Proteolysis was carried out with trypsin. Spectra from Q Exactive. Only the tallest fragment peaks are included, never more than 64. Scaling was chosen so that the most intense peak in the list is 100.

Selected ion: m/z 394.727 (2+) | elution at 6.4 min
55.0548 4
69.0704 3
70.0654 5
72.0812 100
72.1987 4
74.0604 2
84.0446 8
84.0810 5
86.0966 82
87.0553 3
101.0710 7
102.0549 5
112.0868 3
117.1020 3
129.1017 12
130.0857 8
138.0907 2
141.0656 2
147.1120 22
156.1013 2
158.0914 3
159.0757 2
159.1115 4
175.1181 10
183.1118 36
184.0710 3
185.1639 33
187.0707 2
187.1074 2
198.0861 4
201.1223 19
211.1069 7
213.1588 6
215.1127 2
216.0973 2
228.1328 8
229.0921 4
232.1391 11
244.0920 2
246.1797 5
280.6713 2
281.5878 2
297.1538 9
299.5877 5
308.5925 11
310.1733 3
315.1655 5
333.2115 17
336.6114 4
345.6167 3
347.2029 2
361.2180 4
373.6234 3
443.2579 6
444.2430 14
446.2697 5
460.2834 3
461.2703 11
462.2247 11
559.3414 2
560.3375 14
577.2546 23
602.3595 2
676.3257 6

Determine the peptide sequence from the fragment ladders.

Given a precursor m/z of 394.727 and a charge of 2+, the neutral mass equals 787.439 Da.

y series, C-terminal residue first, counted from water plus a proton (19.018):
y1 147.1120: +128.0942 = K
y2 246.1797: +99.0677 = V
y3 333.2115: +87.0318 = S
y4 461.2703: +128.0588 = Q
y5 560.3375: +99.0672 = V
Between the last y ion and the whole peptide (MH+): 228.11 = a gap that fits D + L/I, or E + V, or M + P (order open)

So far the sequence reads {228.11}VQSVK, with masses in place of the unread parts.

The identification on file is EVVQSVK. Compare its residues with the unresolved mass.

228.11: EV, 228.111 by calculation
Its calculated mass is 787.444 Da, and the precursor gives 787.439.

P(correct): 99%
Marked peaks:
* 72.08 = immonium V
* 84.04 = immonium E-18
* 84.08 = immonium K-17
* 101.07 = immonium Q
* 102.05 = a1
* 129.10 = y1-18
* 130.09 = y1-17
* 147.11 = y1
* 201.12 = a2
* 211.11 = b2-18
* 246.18 = y2
* 280.67 = y5^2
* 297.15 = int VQS-18
* 310.17 = b3-18
* 315.17 = int VQS
* 333.21 = y3
* 443.26 = y4-18
* 444.24 = y4-17
* 461.27 = y4
* 560.34 = y5
Looks chimeric with: ADGVVTAR/2 at m/z 394.71, with y1 175.12, b2 187.07, b3 244.09, y3 347.20, y4 446.27, y6 602.36